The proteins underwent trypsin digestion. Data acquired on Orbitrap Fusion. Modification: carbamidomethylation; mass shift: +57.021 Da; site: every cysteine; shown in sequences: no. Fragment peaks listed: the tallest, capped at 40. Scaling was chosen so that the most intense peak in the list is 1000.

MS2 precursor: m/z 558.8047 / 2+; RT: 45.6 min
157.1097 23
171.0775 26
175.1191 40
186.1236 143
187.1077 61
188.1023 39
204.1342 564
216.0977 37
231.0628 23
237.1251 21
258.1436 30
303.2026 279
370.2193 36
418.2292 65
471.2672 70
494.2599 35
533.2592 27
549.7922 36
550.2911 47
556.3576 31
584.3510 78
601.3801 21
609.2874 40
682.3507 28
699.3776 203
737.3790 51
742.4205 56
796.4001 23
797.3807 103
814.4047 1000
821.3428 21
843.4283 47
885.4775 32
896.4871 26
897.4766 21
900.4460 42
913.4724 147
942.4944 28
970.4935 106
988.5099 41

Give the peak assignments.
814.4047 -> b7+, 204.1342 -> y2+, 303.2026 -> y3+, 699.3776 -> b6+, 913.4724 -> b8+, 186.1236 -> y2-H2O+, 970.4935 -> b9+, 797.3807 -> b7-NH3+, 584.3510 -> b5+, 471.2672 -> b4+, 418.2292 -> y4+, 187.1077 -> y2-NH3+, 550.2911 -> precursor-NH3++, 370.2193 -> b3+, 885.4775 -> a8+, 556.3576 -> a5+, 942.4944 -> y9-H2O+, 682.3507 -> b6-NH3+, 533.2592 -> y5+, 231.0628 -> int. DD, 796.4001 -> b7-H2O+

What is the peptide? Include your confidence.
RNVTIDDVGK (0.99)

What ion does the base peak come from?
The ion b7+ gives the peak at m/z 814.4047; it corresponds to the first 7 residues (RNVTIDD), charge 1+.

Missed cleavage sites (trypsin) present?
1, located after R1.

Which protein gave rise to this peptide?
Enoyl-[acyl-carrier-protein] reductase [NADH] (fabI-2, Q5LRI6, Ruegeria pomeroyi), residues 219 to 228.

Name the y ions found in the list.
y2, y3, y4 and y5.